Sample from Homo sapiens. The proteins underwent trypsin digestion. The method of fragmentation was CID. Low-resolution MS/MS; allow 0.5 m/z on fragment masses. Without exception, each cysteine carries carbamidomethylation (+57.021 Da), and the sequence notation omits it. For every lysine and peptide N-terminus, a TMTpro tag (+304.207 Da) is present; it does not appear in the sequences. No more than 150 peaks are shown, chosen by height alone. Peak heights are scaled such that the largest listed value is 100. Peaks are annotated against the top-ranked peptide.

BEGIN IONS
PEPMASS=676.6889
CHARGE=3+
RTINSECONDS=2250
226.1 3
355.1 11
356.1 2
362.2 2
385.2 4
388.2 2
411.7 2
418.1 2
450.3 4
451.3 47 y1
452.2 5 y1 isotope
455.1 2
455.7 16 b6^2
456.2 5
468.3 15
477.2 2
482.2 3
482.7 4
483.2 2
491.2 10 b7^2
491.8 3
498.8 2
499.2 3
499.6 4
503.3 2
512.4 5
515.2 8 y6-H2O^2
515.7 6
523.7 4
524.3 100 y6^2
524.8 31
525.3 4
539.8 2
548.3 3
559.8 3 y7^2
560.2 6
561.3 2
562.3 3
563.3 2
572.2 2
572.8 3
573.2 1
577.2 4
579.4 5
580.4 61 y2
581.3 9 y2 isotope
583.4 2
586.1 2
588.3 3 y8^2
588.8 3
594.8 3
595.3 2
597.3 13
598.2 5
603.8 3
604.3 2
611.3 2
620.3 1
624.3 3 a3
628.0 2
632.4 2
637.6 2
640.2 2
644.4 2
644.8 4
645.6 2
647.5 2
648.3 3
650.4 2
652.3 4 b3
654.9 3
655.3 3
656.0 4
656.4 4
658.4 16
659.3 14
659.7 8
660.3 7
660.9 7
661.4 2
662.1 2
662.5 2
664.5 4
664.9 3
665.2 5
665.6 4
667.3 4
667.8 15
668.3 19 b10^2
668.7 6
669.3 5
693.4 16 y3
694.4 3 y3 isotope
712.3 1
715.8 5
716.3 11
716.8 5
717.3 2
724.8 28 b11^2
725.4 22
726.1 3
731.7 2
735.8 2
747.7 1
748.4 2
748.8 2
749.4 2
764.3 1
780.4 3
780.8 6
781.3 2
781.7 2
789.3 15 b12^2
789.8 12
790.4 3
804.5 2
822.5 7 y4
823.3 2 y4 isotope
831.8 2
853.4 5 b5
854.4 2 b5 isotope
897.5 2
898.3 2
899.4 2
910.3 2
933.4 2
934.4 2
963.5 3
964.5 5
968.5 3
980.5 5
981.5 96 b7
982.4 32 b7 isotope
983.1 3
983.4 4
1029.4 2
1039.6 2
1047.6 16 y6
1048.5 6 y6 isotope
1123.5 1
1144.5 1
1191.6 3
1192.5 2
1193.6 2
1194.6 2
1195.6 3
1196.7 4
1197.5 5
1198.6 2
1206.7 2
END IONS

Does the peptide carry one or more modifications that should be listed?
Affirmative: oxidation on M3.

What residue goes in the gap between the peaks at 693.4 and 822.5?
The observed gap, 129.1, agrees with the residue mass of glutamate (E), 129.0.

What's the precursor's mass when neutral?
(m/z − 1.00728) × 3 = 2027.045 Da.

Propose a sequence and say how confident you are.
1. AEM(ox)SNGAPQELEK, probability 99%

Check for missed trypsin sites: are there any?
None were missed.

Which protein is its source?
Zinc finger protein Aiolos (IKZF3, Q9UKT9), residues 349 to 361.

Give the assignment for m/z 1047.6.
What appears at m/z 1047.6 is y6, namely the last 6 residues (PQELEK), charge 1+.

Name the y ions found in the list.
y1, y2, y3, y4, y6, y7 and y8.